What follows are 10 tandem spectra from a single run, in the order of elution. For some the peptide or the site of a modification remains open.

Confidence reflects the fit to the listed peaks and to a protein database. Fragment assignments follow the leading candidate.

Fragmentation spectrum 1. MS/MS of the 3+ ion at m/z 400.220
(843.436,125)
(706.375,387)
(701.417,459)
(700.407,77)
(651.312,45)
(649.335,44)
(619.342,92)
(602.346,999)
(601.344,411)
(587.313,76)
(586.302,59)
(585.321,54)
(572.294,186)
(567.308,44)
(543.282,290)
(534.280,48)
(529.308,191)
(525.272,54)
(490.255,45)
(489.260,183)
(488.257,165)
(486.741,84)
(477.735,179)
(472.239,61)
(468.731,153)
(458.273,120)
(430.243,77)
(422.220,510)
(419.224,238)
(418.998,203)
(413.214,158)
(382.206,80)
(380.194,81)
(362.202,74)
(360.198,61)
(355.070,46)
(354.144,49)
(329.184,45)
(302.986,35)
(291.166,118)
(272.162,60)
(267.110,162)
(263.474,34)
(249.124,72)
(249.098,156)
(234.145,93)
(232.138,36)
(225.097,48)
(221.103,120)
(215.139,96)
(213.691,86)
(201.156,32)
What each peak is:
422.22 y8(2+)
706.38 y7
543.28 y10(2+)
419.22 y5
477.74 y9-H2O(2+)
413.21 y8-H2O(2+)
843.44 y8
291.17 y3
234.15 y2
619.34 y6
486.74 y9(2+)
380.19 LEH internal
382.21 b6-NH3(2+)
362.20 y4
534.28 y10-H2O(2+)
329.18 K[+72.0211]GA internal
Putative IDs:
- LLEHSK[+72.0211]GAGSK (0.90)
Elemental formula: C51H87N15O18; Matched intensity: 35%; Bonds covered: 9 of 10; From protein: BAG family molecular chaperone regulator 2 (BAG2, O95816)

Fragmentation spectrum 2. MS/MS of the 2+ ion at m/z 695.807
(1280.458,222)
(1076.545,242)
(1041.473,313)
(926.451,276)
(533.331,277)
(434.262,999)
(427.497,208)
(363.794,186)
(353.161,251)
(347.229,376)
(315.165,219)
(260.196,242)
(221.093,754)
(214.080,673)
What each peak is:
434.26 y3
221.09 b2
347.23 y2
1041.47 y8
533.33 y4
926.45 y7
Putative IDs:
- GYEDDDYVSK[+72.0211]K (0.85)
Elemental formula: C60H87N13O25; Matched intensity: 57%; Bonds covered: 6 of 10; From protein: Cyclin-H (CCNH, P51946)

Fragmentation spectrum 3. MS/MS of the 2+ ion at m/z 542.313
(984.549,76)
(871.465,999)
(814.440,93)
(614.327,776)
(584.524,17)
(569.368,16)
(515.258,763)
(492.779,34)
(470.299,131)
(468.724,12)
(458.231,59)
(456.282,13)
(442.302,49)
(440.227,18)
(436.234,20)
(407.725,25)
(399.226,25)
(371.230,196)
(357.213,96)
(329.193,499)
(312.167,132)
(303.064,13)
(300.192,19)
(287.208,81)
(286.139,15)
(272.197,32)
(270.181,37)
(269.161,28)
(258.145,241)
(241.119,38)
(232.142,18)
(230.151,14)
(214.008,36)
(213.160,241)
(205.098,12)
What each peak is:
871.47 y8
614.33 y6
515.26 y5
329.19 y3
258.15 GK[+72.0211] internal
213.16 b2
371.23 LGK[+72.0211] internal
312.17 y3-NH3
470.30 b4
357.21 GK[+72.0211]V internal
814.44 y7
984.55 y9
458.23 y4
442.30 a4
270.18 b3
492.78 y9(2+)
272.20 K[+72.0211]V-CO internal
407.73 y7(2+)
436.23 y8(2+)
300.19 K[+72.0211]V internal
440.23 y4-H2O
232.14 y2
569.37 b5
286.14 VGE internal
230.15 GK[+72.0211]-CO internal
Putative IDs:
- VLGK[+72.0211]VGEPGR (0.90)
Elemental formula: C47H82N14O15; Matched intensity: 94%; Bonds covered: 8 of 9; From protein: U5 small nuclear ribonucleoprotein TSSC4 (TSSC4, Q9Y5U2)

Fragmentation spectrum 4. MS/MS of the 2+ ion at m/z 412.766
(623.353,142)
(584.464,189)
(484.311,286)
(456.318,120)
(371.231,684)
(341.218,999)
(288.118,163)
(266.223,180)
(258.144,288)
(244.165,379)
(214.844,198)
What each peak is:
341.22 y3
371.23 b3
244.17 y2
258.14 b2
484.31 b4
456.32 a4
Putative IDs:
- K[+72.0211]GILPPK (0.90)
Elemental formula: C39H69N9O10; Matched intensity: 76%; Bonds covered: 4 of 6; From protein: Phosducin-like protein 3 (PDCL3, Q9H2J4)

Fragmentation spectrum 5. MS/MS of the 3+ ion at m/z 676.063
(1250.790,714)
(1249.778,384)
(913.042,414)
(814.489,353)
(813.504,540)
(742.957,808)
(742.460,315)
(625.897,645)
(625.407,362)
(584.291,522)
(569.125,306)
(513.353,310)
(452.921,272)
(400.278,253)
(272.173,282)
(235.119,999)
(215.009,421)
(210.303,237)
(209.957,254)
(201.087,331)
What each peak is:
742.96 y12(2+) iso1
813.50 y14(2+)
625.41 y10(2+)
201.09 b2
742.46 y12(2+)
513.35 y4
272.17 y2
Putative IDs:
- AEPTAAPHPVLK[+72.0211]QVIKPR via the M+2 peak (0.35)
- AEPTAAPHPVLK[+72.0211]Q[+0.9840]VIKPR via the M+1 peak (0.05)
Either deamidation, or the instrument picked a heavier isotope.

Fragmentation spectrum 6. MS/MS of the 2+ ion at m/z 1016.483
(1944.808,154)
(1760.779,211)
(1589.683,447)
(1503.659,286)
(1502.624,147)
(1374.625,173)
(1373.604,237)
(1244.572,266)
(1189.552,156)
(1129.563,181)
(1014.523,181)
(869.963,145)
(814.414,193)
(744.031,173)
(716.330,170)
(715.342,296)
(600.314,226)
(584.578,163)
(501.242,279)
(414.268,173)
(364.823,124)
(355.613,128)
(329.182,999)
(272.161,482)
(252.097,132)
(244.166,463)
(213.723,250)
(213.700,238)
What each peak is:
329.18 b3
272.16 b2
244.17 a2
1589.68 y13
715.34 y5
501.24 y3
1244.57 y10
1373.60 y11
600.31 y4
814.41 y6
1129.56 y9
1014.52 y8
716.33 b13(2+)
Putative IDs:
- K[+72.0211]AGLSEEDDSLVDVYYR via the M+1 peak (0.90)
Elemental formula: C88H135N21O34; Matched intensity: 62%; Bonds covered: 11 of 16; From protein: Protein RRP5 homolog (PDCD11, Q14690)

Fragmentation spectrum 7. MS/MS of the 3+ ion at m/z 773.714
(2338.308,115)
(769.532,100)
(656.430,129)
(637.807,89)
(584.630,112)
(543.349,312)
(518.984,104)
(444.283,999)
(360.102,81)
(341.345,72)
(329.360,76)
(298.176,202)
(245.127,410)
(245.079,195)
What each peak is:
444.28 y3
543.35 y4
298.18 PK[+72.0211] internal
245.08 DE internal
656.43 y5
769.53 y6
360.10 DED internal
Putative IDs:
- VTFQGVGDEEDEDEIIVPK[+72.0211]K (0.40)

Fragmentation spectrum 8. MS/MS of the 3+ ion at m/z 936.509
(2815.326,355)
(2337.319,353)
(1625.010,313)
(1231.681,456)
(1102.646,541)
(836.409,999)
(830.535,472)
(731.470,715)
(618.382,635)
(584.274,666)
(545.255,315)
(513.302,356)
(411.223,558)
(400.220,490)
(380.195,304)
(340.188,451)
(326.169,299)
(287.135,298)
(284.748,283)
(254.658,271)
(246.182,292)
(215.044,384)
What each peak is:
731.47 y6
618.38 y5
411.22 APEL internal
1102.65 y10
830.54 y7
1231.68 y11
340.19 PEL internal
513.30 b6
326.17 PVE internal
287.14 TGGA internal
246.18 y2
Putative IDs:
- IITGGAPELAVEGN[+0.9840]GPVESNAVLTK[+72.0211]AVK (0.40)

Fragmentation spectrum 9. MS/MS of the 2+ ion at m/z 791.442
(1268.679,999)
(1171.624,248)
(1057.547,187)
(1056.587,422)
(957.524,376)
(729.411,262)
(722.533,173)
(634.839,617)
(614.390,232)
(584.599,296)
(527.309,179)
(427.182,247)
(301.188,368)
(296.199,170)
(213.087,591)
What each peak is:
1268.68 y11
634.84 y11(2+)
213.09 PD internal
1056.59 y9
957.52 y8
301.19 y3
729.41 y6
1171.62 y10
427.18 PDVD internal
614.39 y5
296.20 b3-H2O
Putative IDs:
- ISIPDVDLDLK[+72.0211]GPK (0.90)
Elemental formula: C71H120N16O24; Matched intensity: 84%; Bonds covered: 7 of 13; From protein: Neuroblast differentiation-associated protein AHNAK (AHNAK, Q09666)

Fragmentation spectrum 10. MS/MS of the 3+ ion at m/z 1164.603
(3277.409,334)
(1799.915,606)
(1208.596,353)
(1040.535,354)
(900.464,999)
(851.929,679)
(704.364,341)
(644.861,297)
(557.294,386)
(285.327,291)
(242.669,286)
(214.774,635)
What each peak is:
900.46 y17(2+)
851.93 y16(2+)
1799.92 y17
557.29 y5
1040.54 b9
1208.60 b11
704.36 y6
Putative IDs:
- K[+72.0211]ILDPNTGEPAPVLSSPPPADVSTFLAFPSPEK via the M+1 peak (0.35)
- K[+72.0211]ILDPN[+0.9840]TGEPAPVLSSPPPADVSTFLAFPSPEK (0.05)
Either deamidation, or the instrument picked a heavier isotope.

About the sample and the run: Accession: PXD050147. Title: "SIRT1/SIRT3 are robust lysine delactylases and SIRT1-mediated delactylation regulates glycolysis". The sample was obtained from Homo sapiens. The sample: strain: HepG2; material: cells; health: hepatoblastoma; genotype: wild type; extract: lysine lactylation peptide enrichment (pan anti-Kla). Enzyme: trypsin. Mass spectrometer: Q Exactive HF. Fragmentation method: HCD.